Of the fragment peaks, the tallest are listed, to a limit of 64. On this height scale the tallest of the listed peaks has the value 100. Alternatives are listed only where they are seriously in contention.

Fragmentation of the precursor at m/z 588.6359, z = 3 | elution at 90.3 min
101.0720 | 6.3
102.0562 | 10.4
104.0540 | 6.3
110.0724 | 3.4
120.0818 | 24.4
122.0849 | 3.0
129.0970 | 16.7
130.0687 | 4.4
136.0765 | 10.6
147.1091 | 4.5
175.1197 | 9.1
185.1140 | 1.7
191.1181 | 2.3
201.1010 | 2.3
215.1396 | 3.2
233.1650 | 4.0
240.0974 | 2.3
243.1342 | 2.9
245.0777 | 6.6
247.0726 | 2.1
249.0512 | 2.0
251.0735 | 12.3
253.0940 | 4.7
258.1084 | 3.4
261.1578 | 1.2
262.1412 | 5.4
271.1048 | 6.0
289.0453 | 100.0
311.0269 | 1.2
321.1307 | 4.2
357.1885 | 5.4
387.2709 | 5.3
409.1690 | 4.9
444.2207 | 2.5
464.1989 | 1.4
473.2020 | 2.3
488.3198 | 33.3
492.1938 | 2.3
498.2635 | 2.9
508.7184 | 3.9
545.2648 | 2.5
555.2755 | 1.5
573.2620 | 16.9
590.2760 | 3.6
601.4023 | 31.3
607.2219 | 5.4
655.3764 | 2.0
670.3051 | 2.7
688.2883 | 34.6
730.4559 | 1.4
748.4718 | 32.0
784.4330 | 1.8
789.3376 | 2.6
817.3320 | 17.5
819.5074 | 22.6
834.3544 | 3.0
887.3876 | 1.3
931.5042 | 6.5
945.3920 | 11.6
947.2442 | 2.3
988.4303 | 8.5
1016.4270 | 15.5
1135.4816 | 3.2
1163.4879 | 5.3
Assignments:
y1 +R	175.1197
y3 +VL	387.2709
y4 +T	488.3198
y5 +L	601.4023
y6 +F	748.4718
y7 +A	819.5074
b3 +RAE	357.1885
b4 +S	444.2207
b5 +E	573.2620
b6 +D	688.2883
b7 +E	817.3320
b7²⁺	409.1690
b8 +Q	945.3920
b8²⁺	473.2020
b9 +A	1016.4270
b9²⁺	508.7184
b10 +F	1163.4879
y6-H2O	730.4559
b8-H2O²⁺	464.1989
a5	545.2648
a7	789.3376
a9	988.4303
LT internal	215.1396
FL-CO internal	233.1650
EQ-H2O internal	240.0974
ED internal	245.0777
EQ internal	258.1084
FL internal	261.1578
Q immonium	101.0720
E immonium	102.0562
F immonium	120.0818
Candidate sequences:
#1 RAESEDEQAFLTVLR (prob. 0.99)
PTMs: none; Calculated mass: 1762.8850 Da; Precursor mass error: +0.5 ppm; Intensity explained: 59%; Bonds covered: 11 of 14; Protein match: Adenosylhomocysteinase (GSPATT00004317001, A0BCF6); Location: 161-175; Cleavage: one end was not made by the enzyme

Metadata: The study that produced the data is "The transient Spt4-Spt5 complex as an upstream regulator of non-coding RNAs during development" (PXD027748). organism=Paramecium tetraurelia. Anti-FLAG M2 agarose immunoprecipitation from whole-cell lysates, glycine or 3xFLAG peptide elution; TCEP reduction, MMTS blocking, trypsin digestion; nanoACQUITY RP-18 nano-LC, 160 min ACN gradient, Q Exactive data-dependent MS/MS. Sample details: material: whole-cell extract; time: beginning of sexual cycle (meiosis); medium: WGP medium, then starved; extract: anti-FLAG immunoprecipitate. enzyme=trypsin. The measurements were made on Q Exactive.